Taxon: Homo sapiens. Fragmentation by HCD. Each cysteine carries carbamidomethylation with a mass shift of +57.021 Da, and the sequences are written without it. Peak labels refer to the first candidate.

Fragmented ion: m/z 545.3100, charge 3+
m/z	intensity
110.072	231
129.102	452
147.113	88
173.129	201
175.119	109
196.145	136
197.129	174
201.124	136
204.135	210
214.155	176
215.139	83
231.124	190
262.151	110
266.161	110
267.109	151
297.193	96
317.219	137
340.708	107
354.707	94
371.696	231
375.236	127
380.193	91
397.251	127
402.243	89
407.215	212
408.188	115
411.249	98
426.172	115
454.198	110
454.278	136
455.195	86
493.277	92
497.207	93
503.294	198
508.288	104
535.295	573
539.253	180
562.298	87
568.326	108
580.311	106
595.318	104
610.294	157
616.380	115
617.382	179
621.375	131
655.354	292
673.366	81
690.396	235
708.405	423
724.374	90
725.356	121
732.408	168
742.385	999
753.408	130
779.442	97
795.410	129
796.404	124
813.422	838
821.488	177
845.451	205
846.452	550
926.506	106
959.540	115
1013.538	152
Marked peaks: 110.07: immonium H, 129.10: y1-H2O, 147.11: y1, 173.13: internal LS-CO, 201.12: internal LS, 204.14: y2, 266.16: b2, 267.11: internal HE, 317.22: y3, 354.71: b6++, 371.70: y7++, 380.19: internal HEL, 402.24: b7-H2O++, 407.22: y8++, 411.25: b7++, 426.17: internal SSNH, 454.28: y4, 493.28: internal HELL, 508.29: b4, 568.33: y5, 621.38: b5, 655.35: y6, 690.40: b6-H2O, 708.41: b6, 724.37: y7-H2O, 725.36: y7-NH3, 742.39: y7, 753.41: y14++, 795.41: y8-H2O, 796.40: y8-NH3, 813.42: y8, 821.49: b7, 926.51: y9, 1013.54: y10
ID: KHELLSLASSNHLGK [0.90]
Modified residues: none | Molecular formula: C71H120N22O22 | Calculated monoisotopic mass: 1632.8948 Da | Explained intensity: 60% | Backbone bonds with an ion: 13 of 14 | Protein: Eukaryotic translation initiation factor 3 subunit H (EIF3H, O15372) | Species: Homo sapiens | Precursor neutral mass: 1632.908 Da